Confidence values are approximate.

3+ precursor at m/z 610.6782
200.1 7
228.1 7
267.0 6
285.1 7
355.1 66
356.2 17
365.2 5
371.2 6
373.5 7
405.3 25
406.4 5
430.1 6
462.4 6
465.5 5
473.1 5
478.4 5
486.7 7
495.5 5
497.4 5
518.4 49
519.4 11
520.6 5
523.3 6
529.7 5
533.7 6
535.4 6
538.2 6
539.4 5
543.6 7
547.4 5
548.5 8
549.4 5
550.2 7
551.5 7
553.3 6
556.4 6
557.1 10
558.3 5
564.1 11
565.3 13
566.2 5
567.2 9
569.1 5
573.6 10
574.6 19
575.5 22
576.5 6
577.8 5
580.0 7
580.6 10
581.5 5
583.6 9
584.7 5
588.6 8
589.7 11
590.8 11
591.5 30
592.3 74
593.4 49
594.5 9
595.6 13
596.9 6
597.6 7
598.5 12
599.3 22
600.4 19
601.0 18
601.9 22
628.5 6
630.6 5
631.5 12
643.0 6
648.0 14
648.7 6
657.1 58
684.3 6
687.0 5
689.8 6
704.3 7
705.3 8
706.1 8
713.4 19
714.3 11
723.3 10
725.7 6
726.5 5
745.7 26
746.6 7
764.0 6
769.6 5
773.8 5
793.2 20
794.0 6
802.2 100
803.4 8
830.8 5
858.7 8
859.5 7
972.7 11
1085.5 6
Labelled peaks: 802.2 y14(2+), 657.1 b12(2+), 518.4 y4, 591.5 b11-H2O(2+), 745.7 y6, 405.3 y3, 793.2 y14-H2O(2+), 713.4 b13(2+), 648.0 b12-H2O(2+), 631.5 y5, 519.4 y4 13C, 972.7 b9, 723.3 y12(2+), 746.6 y6 13C, 228.1 b2, 406.4 y3 13C
Call: [+57.0215]-GLGTDEKTLINILTER
Estimated confidence: 65%
Observed mass: 1829.013 Da

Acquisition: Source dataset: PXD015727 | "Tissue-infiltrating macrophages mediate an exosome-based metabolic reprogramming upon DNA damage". The sample under study is from Mus musculus. The sample: run type: fraction series; material: bone marrow-derived macrophage conditioned medium; medium: serum-free medium; time: 24 hours culture; extract: SDS-PAGE gel slices, in-gel trypsin digest. Enzymatic digestion was performed using trypsin. Acquisition was done on LTQ Orbitrap. Fragments were measured at unit resolution, so match them within 0.5 m/z.